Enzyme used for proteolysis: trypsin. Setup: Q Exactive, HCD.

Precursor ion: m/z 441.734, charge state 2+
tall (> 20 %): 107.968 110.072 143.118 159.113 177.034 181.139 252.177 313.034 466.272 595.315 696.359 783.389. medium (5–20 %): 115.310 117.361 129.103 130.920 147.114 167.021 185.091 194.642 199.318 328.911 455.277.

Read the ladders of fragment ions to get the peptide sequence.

At charge 2+, a precursor m/z of 441.734 gives a neutral mass of 881.453 Da.

The y series goes from the C-terminus, and its starting value is water plus a proton (19.018):
y1 181.139: +162.121 = R(+6.02)
y2 252.177: +71.038 = A
y4 466.272: +214.095 = maybe D + V; order not shown
y5 595.315: +129.043 = E
y6 696.359: +101.044 = T
y7 783.389: +87.030 = S
The last y ion falls 99.07 short of MH+, which corresponds to V

These singly charged ions give only part of the sequence: VSTE<214.095>AR[+6.0201].

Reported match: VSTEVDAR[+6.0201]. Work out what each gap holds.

214.095 Da is VD, whose residues add up to 214.095.
The whole peptide comes to 881.455 Da, against 881.453 measured.

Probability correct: 90%
What each peak is: y1 181.139, y2 252.177, y4 466.272, y5 595.315, y6 696.359, y7 783.389, a2 159.113